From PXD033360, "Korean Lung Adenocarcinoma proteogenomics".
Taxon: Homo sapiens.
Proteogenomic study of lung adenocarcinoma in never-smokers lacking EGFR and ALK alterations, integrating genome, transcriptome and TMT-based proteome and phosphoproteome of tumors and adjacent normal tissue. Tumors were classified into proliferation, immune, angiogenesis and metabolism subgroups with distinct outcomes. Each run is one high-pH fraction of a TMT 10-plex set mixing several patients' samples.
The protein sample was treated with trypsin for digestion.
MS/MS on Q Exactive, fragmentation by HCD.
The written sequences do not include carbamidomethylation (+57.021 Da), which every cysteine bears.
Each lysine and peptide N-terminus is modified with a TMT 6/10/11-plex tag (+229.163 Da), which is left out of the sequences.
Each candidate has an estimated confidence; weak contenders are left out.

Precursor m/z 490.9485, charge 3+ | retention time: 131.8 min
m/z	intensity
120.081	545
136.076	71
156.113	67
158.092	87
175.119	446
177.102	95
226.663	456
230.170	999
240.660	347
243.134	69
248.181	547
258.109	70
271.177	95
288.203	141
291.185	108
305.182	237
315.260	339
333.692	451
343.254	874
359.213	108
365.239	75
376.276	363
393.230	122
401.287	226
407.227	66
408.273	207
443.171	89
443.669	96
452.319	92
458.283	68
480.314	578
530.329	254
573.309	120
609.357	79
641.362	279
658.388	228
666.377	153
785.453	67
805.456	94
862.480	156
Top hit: IHEGFQELLR
ID confidence: firm
Not ruled out: none
Calculated monoisotopic mass: 1469.8194 Da | Error: +2.9 ppm | Matched intensity: 72% | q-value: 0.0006 | Source protein: Alpha-1-antitrypsin (SERPINA1, P01009) | Protein positions: 116-125 | Cleavage: one end was not made by the enzyme | Residues whose order the peaks leave open: none
Annotation:
m/z 120.081: F immonium
m/z 158.092: y1-NH3+
m/z 175.119: y1+
m/z 230.170: intact tag
m/z 240.660: b2++
m/z 243.134: int EL
m/z 258.109: int QE
m/z 271.177: y2-NH3+
m/z 288.203: y2+
m/z 305.182: b3++
m/z 315.260: a1+
m/z 333.692: b4++
m/z 343.254: b1+
m/z 401.287: y3+
m/z 407.227: b5++
m/z 452.319: a2+
m/z 480.314: b2+
m/z 530.329: y4+
m/z 609.357: b3+
m/z 641.362: y5-NH3+
m/z 658.388: y5+
m/z 666.377: b4+
m/z 805.456: y6+
m/z 862.480: y7+